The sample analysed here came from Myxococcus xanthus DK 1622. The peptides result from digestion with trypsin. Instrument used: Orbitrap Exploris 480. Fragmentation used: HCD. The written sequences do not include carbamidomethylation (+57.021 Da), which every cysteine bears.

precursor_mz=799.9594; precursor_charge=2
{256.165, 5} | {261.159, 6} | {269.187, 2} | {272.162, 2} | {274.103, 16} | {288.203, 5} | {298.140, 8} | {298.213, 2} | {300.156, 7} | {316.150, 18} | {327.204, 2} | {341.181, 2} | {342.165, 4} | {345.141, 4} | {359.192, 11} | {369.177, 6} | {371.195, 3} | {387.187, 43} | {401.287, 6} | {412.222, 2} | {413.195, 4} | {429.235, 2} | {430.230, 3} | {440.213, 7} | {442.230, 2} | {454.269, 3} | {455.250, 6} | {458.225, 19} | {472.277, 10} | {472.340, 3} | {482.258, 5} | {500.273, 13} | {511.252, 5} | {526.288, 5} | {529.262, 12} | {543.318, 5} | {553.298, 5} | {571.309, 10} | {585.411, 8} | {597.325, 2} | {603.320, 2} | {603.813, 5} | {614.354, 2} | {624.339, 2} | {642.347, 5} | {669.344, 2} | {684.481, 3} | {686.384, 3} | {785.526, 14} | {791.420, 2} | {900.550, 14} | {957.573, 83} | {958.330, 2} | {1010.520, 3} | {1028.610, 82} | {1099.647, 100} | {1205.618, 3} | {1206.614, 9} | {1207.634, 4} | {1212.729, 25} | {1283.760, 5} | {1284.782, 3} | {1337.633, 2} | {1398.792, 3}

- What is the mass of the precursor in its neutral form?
  Subtract 1.00728 from the m/z and multiply the result by 2: 1597.904 Da.

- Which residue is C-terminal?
  Arginine (R).

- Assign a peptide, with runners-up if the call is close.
  LSDALAAGDTVLALIR
Assignment confidence: 99%

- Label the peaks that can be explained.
  * 288.20 = y2
* 401.29 = y3
* 585.41 = y5
* 684.48 = y6
* 785.53 = y7
* 900.55 = y8
* 957.57 = y9
* 1028.61 = y10
* 1099.65 = y11
* 1212.73 = y12
* 1283.76 = y13
* 1398.79 = y14
* 316.15 = b3
* 387.19 = b4
* 500.27 = b5
* 571.31 = b6
* 642.35 = b7
* 298.14 = b3-H2O
* 369.18 = b4-H2O
* 482.26 = b5-H2O
* 553.30 = b6-H2O
* 624.34 = b7-H2O
* 359.19 = a4
* 472.28 = a5
* 543.32 = a6
* 614.35 = a7
* 256.17 = internal ALA
* 274.10 = internal SDA
* 298.21 = internal LAL
* 300.16 = internal DAL
* 327.20 = internal ALAA
* 345.14 = internal AGDT
* 371.20 = internal DALA
* 429.24 = internal DTVL

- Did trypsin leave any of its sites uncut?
  No.

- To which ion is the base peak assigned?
  Assignment for m/z 1099.647: y11, i.e. the last 11 residues (AAGDTVLALIR), charge 1+.

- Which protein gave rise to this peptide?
  Polyketide synthase type I (MXAN_4529, Q1D3S6), residues 282 to 297.

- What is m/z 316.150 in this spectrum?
  The peak at m/z 316.150 is b3: the first 3 residues (LSD), charge 1+.